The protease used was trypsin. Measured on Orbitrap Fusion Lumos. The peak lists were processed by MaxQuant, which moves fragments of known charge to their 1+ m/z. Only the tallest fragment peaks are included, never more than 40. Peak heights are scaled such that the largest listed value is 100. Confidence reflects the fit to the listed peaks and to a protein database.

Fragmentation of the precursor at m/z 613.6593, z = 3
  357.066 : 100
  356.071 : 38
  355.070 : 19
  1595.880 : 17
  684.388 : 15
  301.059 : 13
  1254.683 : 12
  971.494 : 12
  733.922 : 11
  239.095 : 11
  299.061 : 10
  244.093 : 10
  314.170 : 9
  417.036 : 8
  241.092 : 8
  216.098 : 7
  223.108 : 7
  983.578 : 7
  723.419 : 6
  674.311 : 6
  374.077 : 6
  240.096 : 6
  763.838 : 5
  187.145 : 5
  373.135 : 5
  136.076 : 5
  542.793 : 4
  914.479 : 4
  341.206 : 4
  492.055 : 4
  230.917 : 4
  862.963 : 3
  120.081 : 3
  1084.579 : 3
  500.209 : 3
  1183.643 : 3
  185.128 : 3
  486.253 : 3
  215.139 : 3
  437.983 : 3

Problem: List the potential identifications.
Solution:
* NEEVLAVLGHELGHWK(+8.01) - very high

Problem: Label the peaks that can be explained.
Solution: 1595.880 -> y14, 684.388 -> y12++, 1254.683 -> y11, 971.494 -> y8, 733.922 -> y13++, 244.093 -> b2, 216.098 -> a2, 373.135 -> b3, 542.793 -> y9++, 914.479 -> y7, 341.206 -> y2, 862.963 -> y15++, 1084.579 -> y9, 1183.643 -> y10, 486.253 -> y8++

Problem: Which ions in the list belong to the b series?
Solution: b2 and b3.

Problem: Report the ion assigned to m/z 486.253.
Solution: Identity of m/z 486.253: y8++ - the last 8 residues (GHELGHWK), charge 2+.

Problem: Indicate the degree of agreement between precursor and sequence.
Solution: The deviation from the calculated m/z of 613.6595 is -0.3 ppm.

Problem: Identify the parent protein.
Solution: CAAX prenyl protease 1 homolog (ZMPSTE24, O75844), residues 326 to 341.